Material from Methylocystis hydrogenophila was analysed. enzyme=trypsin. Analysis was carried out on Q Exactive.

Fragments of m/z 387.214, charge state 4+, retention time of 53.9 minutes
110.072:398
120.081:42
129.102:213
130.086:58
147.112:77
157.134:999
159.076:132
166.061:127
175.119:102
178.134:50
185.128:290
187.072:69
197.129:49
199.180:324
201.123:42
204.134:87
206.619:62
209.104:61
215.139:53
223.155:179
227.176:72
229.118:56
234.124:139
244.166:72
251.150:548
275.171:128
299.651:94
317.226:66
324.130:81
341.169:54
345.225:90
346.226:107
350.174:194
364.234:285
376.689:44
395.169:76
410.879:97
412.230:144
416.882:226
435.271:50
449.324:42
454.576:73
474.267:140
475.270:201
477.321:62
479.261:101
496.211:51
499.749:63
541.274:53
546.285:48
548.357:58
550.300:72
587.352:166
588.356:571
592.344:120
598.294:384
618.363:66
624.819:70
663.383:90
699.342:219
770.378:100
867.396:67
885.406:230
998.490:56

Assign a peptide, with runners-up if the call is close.
ALLHLIDATGEHAGK (very high, 99%)

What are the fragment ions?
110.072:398 imm(H)
120.081:42 ?
129.102:213 y1-H2O
130.086:58 y1-NH3
147.112:77 y1
157.134:999 a2
159.076:132 int TG
166.061:127 ?
175.119:102 ?
178.134:50 ?
185.128:290 b2
187.072:69 int DA
197.129:49 ?
199.180:324 int LL-CO
201.123:42 int ID-CO
204.134:87 y2
206.619:62 y4²⁺
209.104:61 int HA
215.139:53 ?
223.155:179 int LH-CO
227.176:72 int LL
229.118:56 int ID
234.124:139 ?
244.166:72 ?
251.150:548 int LH
275.171:128 y3
299.651:94 y6²⁺
317.226:66 ?
324.130:81 int GEH
341.169:54 y7-H2O²⁺
345.225:90 ?
346.226:107 ?
350.174:194 y7²⁺
364.234:285 int LLH
376.689:44 y8-H2O²⁺
395.169:76 int GEHA
410.879:97 ?
412.230:144 y4
416.882:226 y12³⁺
435.271:50 b4
449.324:42 ?
454.576:73 y13³⁺
474.267:140 ?
475.270:201 ?
477.321:62 int LLHL
479.261:101 int HLID
496.211:51 ?
499.749:63 y10²⁺
541.274:53 y5
546.285:48 ?
548.357:58 b5
550.300:72 ?
587.352:166 ?
588.356:571 ?
592.344:120 ?
598.294:384 y6
618.363:66 ?
624.819:70 y12²⁺
663.383:90 ?
699.342:219 y7
770.378:100 y8
867.396:67 y9-H2O
885.406:230 y9
998.490:56 y10

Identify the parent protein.
GTPase Obg (obgE, A0ABX6EN74, Methylocystis rosea), residues 239 to 253.

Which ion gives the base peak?
m/z 157.134 is due to a2, that is, the first 2 residues (AL), charge 1+, minus CO.

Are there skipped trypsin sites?
No missed sites.